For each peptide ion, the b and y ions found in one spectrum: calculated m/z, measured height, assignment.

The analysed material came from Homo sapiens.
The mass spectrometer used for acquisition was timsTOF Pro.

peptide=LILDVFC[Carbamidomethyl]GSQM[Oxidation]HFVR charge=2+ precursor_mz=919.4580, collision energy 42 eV
(227.175 76) <b2>
(340.259 344) <b3>
(421.256 405) <y3>
(455.286 458) <b4>
(554.355 84) <b5>
(558.315 160) <y4>
(701.423 168) <b6>
(705.350 84) <y5>
(833.409 336) <y6>
(861.454 298) <b7>
(918.475 1000) <b8>
(920.441 435) <y7>
(977.462 420) <y8>
(1005.507 183) <b9>
(1137.493 84) <y9>
(1284.561 366) <y10>
(1417.660 466) <b12>
(1498.657 84) <y12>

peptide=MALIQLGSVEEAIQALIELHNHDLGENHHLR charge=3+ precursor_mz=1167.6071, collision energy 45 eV
(316.169 793) <b3>
(425.262 149) <y3>
(429.253 828) <b4>
(557.312 598) <b5>
(670.396 644) <b6>
(727.417 655) <b7>
(814.449 138) <b8>
(913.518 402) <b9>
(917.459 736) <y15++>
(974.001 115) <y16++>
(975.512 126) <y8>
(1009.519 1000) <y17++>
(1073.549 425) <y18++>
(1130.091 115) <y19++>
(1165.609 368) <y20++>
(1171.603 138) <b11>
(1230.130 402) <y21++>
(1242.640 115) <b12>
(1263.655 276) <b23++>
(1294.652 115) <y22++>
(1387.702 115) <y24++>
(1416.213 517) <y25++>
(1472.755 299) <y26++>
(1536.784 230) <y27++>
(1538.780 345) <b28++>
(1593.326 241) <y28++>

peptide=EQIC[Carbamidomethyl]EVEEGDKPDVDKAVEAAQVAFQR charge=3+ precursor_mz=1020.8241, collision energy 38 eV
(258.108 584) <b2>
(371.193 348) <b3>
(450.246 809) <y3>
(521.283 652) <y4>
(531.223 315) <b4>
(620.352 236) <y5>
(659.367 371) <y12++>
(660.266 449) <b5>
(748.410 281) <y6>
(819.447 517) <y7>
(890.484 517) <y8>
(971.939 618) <b17++>
(1017.419 112) <b8>
(1019.527 483) <y9>
(1021.473 1000) <b18++>
(1022.527 584) <y19++>
(1085.994 124) <b19++>
(1087.048 528) <y20++>
(1118.595 315) <y10>
(1151.569 449) <y21++>
(1157.031 708) <b21++>
(1189.468 112) <b10>
(1201.103 292) <y22++>
(1270.595 382) <b23++>

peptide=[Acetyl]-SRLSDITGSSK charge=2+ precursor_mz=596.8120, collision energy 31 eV
(286.151 769) <b2>
(479.246 1000) <y5>
(486.267 615) <b4>
(714.378 439) <b6>
(815.426 253) <b7>
(872.447 253) <b8>
(907.473 132) <y9>
(1046.511 242) <b10>
(1063.574 242) <y10>

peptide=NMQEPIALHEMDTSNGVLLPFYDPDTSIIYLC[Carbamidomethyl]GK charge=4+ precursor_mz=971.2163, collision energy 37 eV
(364.165 175) <y3>
(477.249 263) <y4>
(527.784 246) <y9++>
(633.824 544) <y11++>
(640.312 202) <y5>
(753.396 518) <y6>
(772.869 324) <y13++>
(894.929 1000) <y15++>
(934.419 474) <b17++>
(990.961 474) <b18++>
(1047.503 88) <b19++>
(1266.640 88) <y11>
(1381.667 88) <y12>
(1508.689 368) <b27++>

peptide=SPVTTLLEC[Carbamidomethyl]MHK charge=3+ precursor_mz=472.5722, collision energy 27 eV
(284.160 1000) <b3>
(284.172 371) <y2>
(288.125 299) <y4++>
(352.646 341) <y5++>
(385.208 258) <b4>
(409.188 281) <y6++>
(415.212 533) <y3>
(465.730 377) <y7++>
(486.256 311) <b5>
(516.254 222) <y8++>
(566.778 281) <y9++>
(575.243 880) <y4>
(599.340 198) <b6>
(616.312 138) <y10++>
(664.839 383) <y11++>
(704.285 964) <y5>
(712.424 347) <b7>
(817.370 407) <y6>
(930.454 263) <y7>
(1031.501 311) <y8>
(1132.538 66) <b10>
(1132.549 60) <y9>

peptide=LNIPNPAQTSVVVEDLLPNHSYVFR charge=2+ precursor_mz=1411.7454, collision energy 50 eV
(671.351 1000) <y5>
(808.410 393) <y6>
(1019.506 893) <y8>
(1036.542 786) <b10>
(1132.590 714) <y9>
(1360.701 393) <y11>

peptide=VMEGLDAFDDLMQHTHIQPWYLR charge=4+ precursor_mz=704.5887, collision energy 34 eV
(231.116 477) <b2>
(288.203 248) <y2>
(360.159 422) <b3>
(367.703 615) <y5++>
(417.180 349) <b4>
(451.266 725) <y3>
(556.804 266) <y8++>
(607.327 376) <y9++>
(637.346 257) <y4>
(645.291 92) <b6>
(675.857 404) <y10++>
(716.328 211) <b7>
(734.398 1000) <y5>
(739.886 193) <y11++>
(805.406 816) <y12++>
(861.948 569) <y13++>
(862.457 697) <y6>
(863.397 477) <b8>
(919.462 449) <y14++>
(975.541 651) <y7>
(976.975 908) <y15++>
(977.445 312) <b17++>
(978.424 101) <b9>
(1050.510 789) <y16++>
(1086.028 404) <y17++>
(1112.600 486) <y8>
(1143.542 468) <y18++>
(1200.084 183) <y19++>
(1213.648 248) <y9>
(1228.594 670) <y20++>
(1350.707 679) <y10>
(1478.765 248) <y11>

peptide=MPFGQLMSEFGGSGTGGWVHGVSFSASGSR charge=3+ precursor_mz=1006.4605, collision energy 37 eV
(376.169 711) <b3>
(595.799 769) <y12++>
(711.342 904) <y7>
(868.411 654) <y18++>
(998.967 1000) <y21++>
(1063.488 1000) <y22++>
(1091.523 423) <y11>
(1107.004 461) <y23++>
(1110.504 481) <b22++>
(1172.524 231) <y24++>
(1229.066 442) <y25++>
(1293.095 846) <y26++>
(1395.141 442) <y28++>

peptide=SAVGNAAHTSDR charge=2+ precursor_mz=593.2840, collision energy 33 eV
(258.145 122) <b3>
(290.146 541) <y2>
(377.178 377) <y3>
(429.209 398) <b5>
(478.226 439) <y4>
(500.246 122) <b6>
(615.284 398) <y5>
(686.322 837) <y6>
(708.342 286) <b8>
(757.359 541) <y7>
(809.390 561) <b9>
(871.402 490) <y8>
(928.423 1000) <y9>
(1027.492 255) <y10>

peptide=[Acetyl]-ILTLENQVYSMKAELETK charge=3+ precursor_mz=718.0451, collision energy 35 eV
(248.160 687) <y2>
(310.169 475) <y5++>
(377.203 1000) <y3>
(490.287 919) <y4>
(731.884 697) <b12++>
(831.924 273) <b14++>
(888.466 404) <b15++>
(942.475 808) <y16++>
(952.987 576) <b16++>